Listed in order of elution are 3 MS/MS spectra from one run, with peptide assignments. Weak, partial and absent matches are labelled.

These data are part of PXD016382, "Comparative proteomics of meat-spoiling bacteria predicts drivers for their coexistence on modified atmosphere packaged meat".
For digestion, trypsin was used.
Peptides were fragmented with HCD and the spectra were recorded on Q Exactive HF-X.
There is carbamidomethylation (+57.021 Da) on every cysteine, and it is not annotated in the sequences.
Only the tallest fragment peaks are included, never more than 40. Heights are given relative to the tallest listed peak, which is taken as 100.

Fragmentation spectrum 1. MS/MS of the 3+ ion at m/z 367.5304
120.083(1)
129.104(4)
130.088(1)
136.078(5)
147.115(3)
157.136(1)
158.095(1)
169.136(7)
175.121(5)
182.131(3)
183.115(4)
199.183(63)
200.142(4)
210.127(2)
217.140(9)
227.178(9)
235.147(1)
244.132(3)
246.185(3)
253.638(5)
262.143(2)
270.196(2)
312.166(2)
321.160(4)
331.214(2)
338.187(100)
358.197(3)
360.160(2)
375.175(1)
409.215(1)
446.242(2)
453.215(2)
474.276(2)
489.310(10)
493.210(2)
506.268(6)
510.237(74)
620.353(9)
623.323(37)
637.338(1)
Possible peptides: no peptide assigned

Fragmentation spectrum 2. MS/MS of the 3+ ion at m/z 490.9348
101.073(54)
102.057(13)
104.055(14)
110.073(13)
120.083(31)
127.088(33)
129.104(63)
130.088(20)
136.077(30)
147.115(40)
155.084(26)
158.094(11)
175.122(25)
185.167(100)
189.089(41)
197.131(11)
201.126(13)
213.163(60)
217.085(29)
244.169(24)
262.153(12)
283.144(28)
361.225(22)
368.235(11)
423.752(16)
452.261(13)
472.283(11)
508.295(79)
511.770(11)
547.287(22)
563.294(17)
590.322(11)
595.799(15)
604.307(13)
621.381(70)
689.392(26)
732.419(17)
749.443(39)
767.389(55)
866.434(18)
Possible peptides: unidentified

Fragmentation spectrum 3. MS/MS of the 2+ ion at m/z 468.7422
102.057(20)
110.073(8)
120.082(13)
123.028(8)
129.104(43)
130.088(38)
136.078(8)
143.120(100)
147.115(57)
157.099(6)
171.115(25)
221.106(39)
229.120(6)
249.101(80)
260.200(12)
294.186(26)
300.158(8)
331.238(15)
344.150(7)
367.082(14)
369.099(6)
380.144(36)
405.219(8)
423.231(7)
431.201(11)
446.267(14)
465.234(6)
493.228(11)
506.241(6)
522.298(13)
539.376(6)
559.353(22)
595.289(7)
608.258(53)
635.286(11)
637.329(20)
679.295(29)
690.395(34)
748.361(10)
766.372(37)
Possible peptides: {"GLEDVEFK": "very high"}
Explained intensity: 50%
Interpreted peaks: 143.120 is a2 | 147.115 is y1 | 129.104 is y1-H2O | 130.088 is y1-NH3 | 766.372 is y6 | 294.186 is y2 | 171.115 is b2 | 102.057 is imm. E | 637.329 is y5 | 120.082 is imm. F | 522.298 is y4 | 748.361 is y6-H2O | 405.219 is y3-H2O | 300.158 is b3 | 423.231 is y3 | 344.150 is int EDV | 229.120 is int VE